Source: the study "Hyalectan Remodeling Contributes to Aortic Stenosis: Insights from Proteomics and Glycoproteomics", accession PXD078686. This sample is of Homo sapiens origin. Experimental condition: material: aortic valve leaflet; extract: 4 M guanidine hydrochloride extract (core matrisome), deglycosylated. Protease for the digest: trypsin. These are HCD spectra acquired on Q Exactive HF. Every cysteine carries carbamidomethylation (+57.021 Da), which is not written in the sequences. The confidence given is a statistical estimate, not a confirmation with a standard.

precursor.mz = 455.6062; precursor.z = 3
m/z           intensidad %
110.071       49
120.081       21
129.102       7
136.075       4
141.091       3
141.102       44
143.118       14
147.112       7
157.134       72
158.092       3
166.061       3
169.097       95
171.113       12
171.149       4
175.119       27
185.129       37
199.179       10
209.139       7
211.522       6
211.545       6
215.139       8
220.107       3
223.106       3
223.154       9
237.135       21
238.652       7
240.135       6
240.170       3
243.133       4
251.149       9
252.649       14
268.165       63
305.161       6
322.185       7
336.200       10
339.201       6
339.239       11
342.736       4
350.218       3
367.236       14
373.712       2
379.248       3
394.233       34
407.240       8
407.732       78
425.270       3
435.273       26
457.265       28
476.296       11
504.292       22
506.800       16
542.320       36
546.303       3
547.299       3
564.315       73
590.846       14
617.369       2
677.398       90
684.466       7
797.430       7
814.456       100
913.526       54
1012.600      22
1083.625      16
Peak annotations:
y1	175.119
y2	322.185
y3	435.273
y4	564.315
y5	677.398
y5++	339.201
y6	814.456
y6++	407.732
y7	913.526
y7++	457.265
y8	1012.600
y8++	506.800
y9	1083.625
y9++	542.320
y10++	590.846
y10+++	394.233
b2	185.129
y1-NH3	158.092
y2-NH3	305.161
y4-H2O	546.303
y6-NH3	797.430
a2	157.134
internal AP-CO	141.102
internal AV-CO	143.118
internal AP	169.097
internal AV	171.113
internal VH-CO	209.139
internal IE-CO	215.139
internal HI-CO	223.154
internal VH	237.135
internal APA	240.135
internal IE	243.133
internal HI	251.149
internal PAV	268.165
internal VVH	336.200
internal VHI	350.218
internal PAVV	367.236
internal AVVH	407.240
internal PAVVH	504.292
immonium H	110.071
immonium F	120.081
Best hit: IAPAVVHIELFR, probability 99%
Elemental formula: C65H105N17O15
Theoretical neutral mass: 1363.7976 Da
Error: -0.6 ppm
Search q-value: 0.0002
Protein match: Serine protease HTRA1 (HTRA1, Q92743)
Protein's organism: Homo sapiens
Observed mass: 1363.797 Da